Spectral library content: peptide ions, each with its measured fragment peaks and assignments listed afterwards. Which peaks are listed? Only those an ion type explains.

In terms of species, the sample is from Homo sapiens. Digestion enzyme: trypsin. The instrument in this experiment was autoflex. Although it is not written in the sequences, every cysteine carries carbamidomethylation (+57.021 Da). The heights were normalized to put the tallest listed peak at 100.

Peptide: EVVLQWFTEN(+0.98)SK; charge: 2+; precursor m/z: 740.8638
229.115 11 b2
328.184 47 b3
341.219 24 internal-VLQ
423.258 14 b4-H2O
441.272 15 b4
478.216 12 y4
579.261 34 y5
626.822 10 y10²⁺
726.327 78 y6
732.344 9 precursor-NH3²⁺
912.409 100 y7
1023.444 12 y8-NH3
1040.467 68 y8
1153.551 34 y9
1252.628 13 y10
Confidence: fairly high, 95%